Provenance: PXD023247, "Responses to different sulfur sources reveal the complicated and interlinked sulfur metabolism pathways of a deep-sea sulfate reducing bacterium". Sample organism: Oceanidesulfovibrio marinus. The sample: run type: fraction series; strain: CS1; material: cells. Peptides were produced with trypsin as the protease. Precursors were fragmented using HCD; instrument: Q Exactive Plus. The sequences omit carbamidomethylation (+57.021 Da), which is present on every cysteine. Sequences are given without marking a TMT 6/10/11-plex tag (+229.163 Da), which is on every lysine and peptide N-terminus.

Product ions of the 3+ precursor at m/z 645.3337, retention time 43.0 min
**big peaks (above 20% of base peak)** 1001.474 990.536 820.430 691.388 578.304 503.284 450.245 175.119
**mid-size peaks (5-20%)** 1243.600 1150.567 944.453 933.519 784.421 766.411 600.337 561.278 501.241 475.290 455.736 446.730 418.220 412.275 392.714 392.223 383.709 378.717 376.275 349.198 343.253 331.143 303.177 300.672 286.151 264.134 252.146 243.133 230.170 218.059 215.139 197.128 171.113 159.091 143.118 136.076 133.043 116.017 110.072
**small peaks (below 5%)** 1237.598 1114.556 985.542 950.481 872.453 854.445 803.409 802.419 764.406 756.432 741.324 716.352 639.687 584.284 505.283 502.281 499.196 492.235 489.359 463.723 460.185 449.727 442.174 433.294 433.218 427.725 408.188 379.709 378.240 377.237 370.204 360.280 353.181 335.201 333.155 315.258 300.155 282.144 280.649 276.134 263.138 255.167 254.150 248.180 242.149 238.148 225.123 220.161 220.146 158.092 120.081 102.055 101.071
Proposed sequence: LCPPSCGLEIQFQR
Certainty: firm, 99%
Also possible: nothing close
PTMs: only the fixed ones
Calculated mass: 1932.9753 Da
Mass error: +2.1 ppm
Backbone bonds with an ion: 13 of 13
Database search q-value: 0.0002
Organism: Oceanidesulfovibrio marinus
Neutral mass: 1932.979 Da
Interpreted peaks: imm. Q = 101.071 | imm. E = 102.055 | imm. F = 120.081 | imm. C(cam) = 133.043 | GL-CO internal = 143.118 | y1-NH3+ = 158.092 | GL internal = 171.113 | y1+ = 175.119 | LE-CO internal = 215.139 | CG internal = 218.059 | LE-H2O internal = 225.123 | whole tag = 230.170 | IQ internal = 242.149 | LE internal = 243.133 | PPS-H2O internal = 264.134 | QF internal = 276.134 | PPS internal = 282.144 | y2-NH3+ = 286.151 | GLE internal = 300.155 | y2+ = 303.177 | a1+ = 315.258 | CGL internal = 331.143 | b1+ = 343.253 | y3-NH3+ = 433.218 | CPPS internal = 442.174 | y3+ = 450.245 | CGLE internal = 460.185 | a2+ = 475.290 | PPSCG internal = 499.196 | b2+ = 503.284 | y4-NH3+ = 561.278 | y4+ = 578.304 | b3+ = 600.337 | y5+ = 691.388 | y12++ = 716.352 | a5+ = 756.432 | b5-H2O+ = 766.411 | b5+ = 784.421 | y6-H2O+ = 802.419 | y6-NH3+ = 803.409 | y6+ = 820.430 | y7+ = 933.519 | b6+ = 944.453 | y8+ = 990.536 | b7+ = 1001.474 | b8+ = 1114.556 | y9+ = 1150.567 | y10+ = 1237.598 | b9+ = 1243.600